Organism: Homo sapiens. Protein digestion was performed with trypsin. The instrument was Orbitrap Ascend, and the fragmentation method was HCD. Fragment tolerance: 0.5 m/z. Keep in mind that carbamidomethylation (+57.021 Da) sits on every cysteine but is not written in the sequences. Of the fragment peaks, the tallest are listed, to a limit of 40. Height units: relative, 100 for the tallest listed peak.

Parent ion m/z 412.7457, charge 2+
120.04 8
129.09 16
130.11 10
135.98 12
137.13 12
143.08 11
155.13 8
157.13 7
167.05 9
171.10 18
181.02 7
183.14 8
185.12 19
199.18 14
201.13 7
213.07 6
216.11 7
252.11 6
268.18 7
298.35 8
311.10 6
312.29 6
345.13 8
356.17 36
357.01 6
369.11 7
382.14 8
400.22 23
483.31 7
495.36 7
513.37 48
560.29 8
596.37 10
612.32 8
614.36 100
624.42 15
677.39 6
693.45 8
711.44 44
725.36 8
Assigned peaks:
m/z 167.05: y1-H2O
m/z 183.14: a2
m/z 185.12: y1
m/z 356.17: y6^2+
m/z 382.14: y3-H2O
m/z 400.22: y3
m/z 513.37: y4
m/z 596.37: y5-H2O
m/z 614.36: y5
m/z 693.45: y6-H2O
m/z 711.44: y6
Candidate peptides:
- LPTISQR(+10) (0.99)
Modifications: a heavy SILAC label on R7; Monoisotopic mass: 823.4791 Da; Bonds covered: 5 of 6; From protein: Mitochondrial import receptor subunit TOM20 homolog (TOMM20, Q15388); Protein positions: 126-132